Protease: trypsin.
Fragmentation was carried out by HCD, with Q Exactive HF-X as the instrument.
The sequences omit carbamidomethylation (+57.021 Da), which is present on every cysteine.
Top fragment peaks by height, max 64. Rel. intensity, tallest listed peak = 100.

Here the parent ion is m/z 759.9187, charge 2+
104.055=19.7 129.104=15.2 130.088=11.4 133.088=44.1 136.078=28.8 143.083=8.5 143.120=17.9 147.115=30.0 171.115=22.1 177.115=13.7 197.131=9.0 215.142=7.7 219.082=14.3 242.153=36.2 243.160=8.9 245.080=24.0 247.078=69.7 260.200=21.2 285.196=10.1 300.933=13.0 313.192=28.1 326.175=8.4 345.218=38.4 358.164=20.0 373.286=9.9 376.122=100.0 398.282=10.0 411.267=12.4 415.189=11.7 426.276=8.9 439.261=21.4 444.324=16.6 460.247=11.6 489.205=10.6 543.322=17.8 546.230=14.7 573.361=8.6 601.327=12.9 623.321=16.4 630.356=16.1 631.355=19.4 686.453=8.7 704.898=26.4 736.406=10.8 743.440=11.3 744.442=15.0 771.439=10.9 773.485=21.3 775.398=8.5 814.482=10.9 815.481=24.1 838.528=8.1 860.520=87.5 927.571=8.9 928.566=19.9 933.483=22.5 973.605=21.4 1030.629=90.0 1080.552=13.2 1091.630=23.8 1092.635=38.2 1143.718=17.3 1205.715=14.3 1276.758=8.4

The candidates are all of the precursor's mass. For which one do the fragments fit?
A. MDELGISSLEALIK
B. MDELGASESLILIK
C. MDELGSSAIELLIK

Choice A (MDELGISSLEALIK).

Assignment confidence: 99%
Peak identities: 376.122 b3, 1030.629 y10, 860.520 y8, 247.078 b2, 147.115 y1, 245.080 int DE, 973.605 y9, 773.485 y7, 260.200 y2, 358.164 int DEL, 104.055 imm M, 1143.718 y11, 444.324 y4, 129.104 y1-H2O, 546.230 b5, 219.082 a2, 415.189 int DELG, 130.088 y1-NH3, 489.205 b4, 373.286 y3, 686.453 y6
Probable co-eluting peptide: GLAALYLAIGLDPTK, charge 2, m/z 758.45; its peaks: 171.115 b2, 242.153 b3, 313.192 b4, 345.218 y3, 426.276 b5, 460.247 y4, 630.356 y6, 743.440 y7, 814.482 y8